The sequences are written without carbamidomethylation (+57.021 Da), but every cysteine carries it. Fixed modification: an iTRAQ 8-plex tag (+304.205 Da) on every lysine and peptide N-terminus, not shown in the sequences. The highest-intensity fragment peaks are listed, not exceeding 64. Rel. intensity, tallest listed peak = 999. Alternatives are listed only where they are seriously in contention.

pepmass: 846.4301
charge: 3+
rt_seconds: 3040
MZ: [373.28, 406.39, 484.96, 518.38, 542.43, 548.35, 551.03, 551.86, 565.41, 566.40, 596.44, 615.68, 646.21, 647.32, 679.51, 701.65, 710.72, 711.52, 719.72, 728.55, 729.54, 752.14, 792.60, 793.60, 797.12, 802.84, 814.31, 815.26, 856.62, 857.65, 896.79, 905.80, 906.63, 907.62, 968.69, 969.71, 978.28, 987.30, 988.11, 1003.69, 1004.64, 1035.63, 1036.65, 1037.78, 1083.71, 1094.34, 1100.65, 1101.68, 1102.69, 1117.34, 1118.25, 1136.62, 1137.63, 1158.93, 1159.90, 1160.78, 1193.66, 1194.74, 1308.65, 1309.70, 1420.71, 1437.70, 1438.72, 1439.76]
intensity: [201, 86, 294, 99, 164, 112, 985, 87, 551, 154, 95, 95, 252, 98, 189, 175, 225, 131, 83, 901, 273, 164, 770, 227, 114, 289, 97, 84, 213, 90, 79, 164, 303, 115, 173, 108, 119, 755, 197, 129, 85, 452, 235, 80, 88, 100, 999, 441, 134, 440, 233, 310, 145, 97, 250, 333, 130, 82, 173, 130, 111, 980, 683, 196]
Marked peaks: b1 406.39; b2-H2O or y2-NH3 548.35; y6++ 551.03; y2 565.41; y7++ 615.68; b3 679.51; y9++ 701.65; b10++ 719.72; y3 728.55; y3 iso1 729.54; y10++ 752.14; b4 792.60; b4 iso1 793.60; y4 856.62; y4 iso1 857.65; b13-H2O++ 896.79; b13++ 905.80; b5 906.63; b5 iso1 907.62; b14++ 987.30; y5 1003.69; y5 iso1 1004.64; b6 1035.63; b6 iso1 1036.65; y6-NH3 1083.71; y6 1100.65; y6 iso1 1101.68; b7 1136.62; b7 iso1 1137.63; b8 1193.66; b8 iso1 1194.74; b9 1308.65; b9 iso1 1309.70; b10 1437.70; b10 iso1 1438.72
Best match: TCLLNETGDEPFQYKN (99%)
PTMs: only the fixed ones | Monoisotopic mass: 2536.2729 Da | Matched intensity: 70% | Source protein: Glutamine synthetase (Glul, P09606) | Residues the ladder does not order: C2-L3, K15-N16

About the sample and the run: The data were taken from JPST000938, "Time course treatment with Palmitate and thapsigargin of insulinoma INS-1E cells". Sample origin: Rattus rattus. Experimental condition: material: INS-1E insulinoma cells; strain: INS-1E. The proteins underwent trypsin digestion. Instrument: LTQ Orbitrap Velos (fragmentation by CID). MS2 resolution: low (0.5 m/z tolerance).